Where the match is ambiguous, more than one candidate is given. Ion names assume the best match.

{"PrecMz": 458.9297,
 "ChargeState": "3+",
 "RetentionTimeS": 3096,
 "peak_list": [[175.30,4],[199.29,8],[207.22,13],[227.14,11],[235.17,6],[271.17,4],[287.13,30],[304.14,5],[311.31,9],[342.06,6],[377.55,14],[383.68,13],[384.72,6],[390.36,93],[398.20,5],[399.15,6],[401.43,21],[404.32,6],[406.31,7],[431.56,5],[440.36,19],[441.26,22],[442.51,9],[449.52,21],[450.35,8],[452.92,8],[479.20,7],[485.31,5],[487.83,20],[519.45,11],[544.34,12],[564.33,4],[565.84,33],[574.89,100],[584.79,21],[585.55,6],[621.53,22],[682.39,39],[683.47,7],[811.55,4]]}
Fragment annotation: 175.30 y_1 +R, 401.43 y_3 +IL, 564.33 y_4 +Y, 621.53 y_5 +G, 311.31 y_5(2+), 574.89 y_11(2+), 227.14 b_2 +LL, 811.55 b_9, 406.31 b_9(2+), 487.83 b_10(2+) +Y, 544.34 b_11(2+) +I, 271.17 y_2-NH3, 565.84 y_11-H2O(2+), 199.29 a_2
Plausible peptides:
* LLPSNTGAGYILR - 99%
Modifications: none
Molecular formula: C62H103N17O18
Error: +0.4 ppm
Share of listed intensity explained: 40%
Bond coverage: 6 of 12
From protein: Alanine--tRNA ligase (alaS, A0A1M5ZIY5)
Organism: Butyrivibrio fibrisolvens
Observed mass: 1373.767 Da
Order not shown by the fragments: P3-A8

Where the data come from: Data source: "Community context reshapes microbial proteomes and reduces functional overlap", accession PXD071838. The protein sample was treated with trypsin for digestion. Peptides were fragmented with CID. Fragment masses are of low resolution, good to about 0.5 m/z.